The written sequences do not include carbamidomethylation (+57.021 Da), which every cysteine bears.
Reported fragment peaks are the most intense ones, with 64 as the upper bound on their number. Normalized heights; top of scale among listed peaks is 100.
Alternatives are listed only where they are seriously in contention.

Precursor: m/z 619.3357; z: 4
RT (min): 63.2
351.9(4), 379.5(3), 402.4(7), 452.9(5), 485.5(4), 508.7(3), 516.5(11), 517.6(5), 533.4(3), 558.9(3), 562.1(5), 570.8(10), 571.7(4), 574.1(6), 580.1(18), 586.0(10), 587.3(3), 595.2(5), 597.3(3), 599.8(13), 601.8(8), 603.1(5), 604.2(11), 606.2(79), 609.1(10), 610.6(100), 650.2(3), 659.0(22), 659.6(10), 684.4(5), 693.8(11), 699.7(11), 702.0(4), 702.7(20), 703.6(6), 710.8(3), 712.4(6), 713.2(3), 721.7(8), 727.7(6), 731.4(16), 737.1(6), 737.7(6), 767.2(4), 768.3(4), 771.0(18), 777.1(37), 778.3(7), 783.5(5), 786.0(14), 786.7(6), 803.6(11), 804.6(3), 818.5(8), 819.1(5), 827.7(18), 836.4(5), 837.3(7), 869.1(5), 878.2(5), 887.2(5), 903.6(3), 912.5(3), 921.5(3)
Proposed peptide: ETDK[+6.0201]EVVLTHPADETTSVHILK[+6.0201]
Assignment confidence: 99%
Molecular formula: C95[13C]12H176N28O38
Calculated mass: 2473.3103 Da
Bond coverage: 7 of 21
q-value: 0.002
Source protein: Glucose-6-phosphate 1-epimerase (YMR099C, Q03161)
Taxon: Saccharomyces cerevisiae
Stretches of unproven order: E1-H10, A12-E14, S17-V18, I20-K22
Labelled peaks: y3 (379.5) | y4 (516.5) | y6 (702.7) | y7 (803.6) | y11(2+) (610.6) | y12(2+) (659.0) | b10(2+) (580.1) | b14(2+) (786.0) | b19(3+) (699.7) | b14-18(2+) (777.1) | b15-18(2+) (827.7) | y6 M+1 (703.6) | y7 M+1 (804.6)

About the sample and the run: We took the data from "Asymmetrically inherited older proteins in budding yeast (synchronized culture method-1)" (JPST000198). The sample comes from Saccharomyces cerevisiae. The study looks for older proteins that are asymmetrically kept by budding yeast mother cells during division. Cells were synchronized in G1 with alpha-factor mating pheromone, then grown through one cycle while newly made proteins were labelled with a stable isotope amino acid. Mother and daughter cells were then separated and analysed in three datasets, each split into fractions. Sample conditions: material: mother cells; treatment: alpha-factor synchronization; time: one cell cycle after G1 release; fraction: fraction 6. Proteolysis was carried out with trypsin. Acquisition was done on LTQ Orbitrap. Fragment tolerance: 0.5 m/z.